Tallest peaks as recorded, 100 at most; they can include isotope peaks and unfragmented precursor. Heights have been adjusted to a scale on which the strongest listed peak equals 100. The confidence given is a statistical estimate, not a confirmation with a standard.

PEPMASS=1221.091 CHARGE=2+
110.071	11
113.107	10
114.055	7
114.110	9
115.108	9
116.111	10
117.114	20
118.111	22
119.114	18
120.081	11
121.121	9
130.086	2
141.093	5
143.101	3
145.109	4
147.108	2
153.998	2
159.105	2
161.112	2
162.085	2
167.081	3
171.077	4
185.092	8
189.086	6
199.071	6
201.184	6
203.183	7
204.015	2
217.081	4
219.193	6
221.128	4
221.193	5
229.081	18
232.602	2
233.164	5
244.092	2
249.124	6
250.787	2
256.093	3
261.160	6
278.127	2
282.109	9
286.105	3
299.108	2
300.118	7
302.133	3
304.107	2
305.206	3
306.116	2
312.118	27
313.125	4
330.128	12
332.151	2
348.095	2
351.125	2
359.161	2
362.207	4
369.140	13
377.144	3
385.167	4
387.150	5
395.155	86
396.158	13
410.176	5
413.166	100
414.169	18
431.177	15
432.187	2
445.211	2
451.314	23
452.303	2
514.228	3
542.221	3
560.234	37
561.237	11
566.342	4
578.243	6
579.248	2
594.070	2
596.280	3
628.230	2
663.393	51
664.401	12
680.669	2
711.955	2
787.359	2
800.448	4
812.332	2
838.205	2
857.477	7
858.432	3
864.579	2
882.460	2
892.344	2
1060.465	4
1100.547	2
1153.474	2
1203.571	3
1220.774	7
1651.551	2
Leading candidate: [Acetyl]-ADTTFLFTSESVNEGHPDK[iTRAQ8plex] - firm, 99%
PTMs: acetylation on the N-terminus and an iTRAQ 8-plex tag on K19 | Elemental formula: C100[13C]7H161N26[15N]O38 | Theoretical neutral mass: 2440.1701 Da | Share of listed intensity explained: 63% | Cleavages seen: 10 of 18 | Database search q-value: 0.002 | Observed mass: 2440.167 Da
Peak annotations:
ion	m/z
H immonium	110.071
reporter	113.107
reporter	114.110
reporter	115.108
reporter	116.111
reporter	117.114
reporter	118.111
reporter	119.114
reporter	121.121
internal TS-H2O	171.077
internal TS	189.086
internal DT-H2O	199.071
internal DT	217.081
internal TF-CO	221.128
b2	229.081
internal FL-CO	233.164
internal NE	244.092
internal TF	249.124
internal FL	261.160
a3	302.133
b3-H2O	312.118
b3	330.128
internal TFL	362.207
b4-H2O	413.166
b4-H2O iso1	414.169
b4	431.177
y1	451.314
b5-H2O	560.234
b5-H2O iso1	561.237
y2	566.342
b5	578.243
b5 iso1	579.248
y3	663.393
y3 iso1	664.401
y4	800.448
y5	857.477
y7	1100.547

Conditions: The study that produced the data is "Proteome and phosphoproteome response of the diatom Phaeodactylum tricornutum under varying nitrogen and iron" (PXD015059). Sample source (organism): Phaeodactylum tricornutum. Sample details: material: cells. Digestion protease: trypsin. Data were collected on LTQ Orbitrap Velos.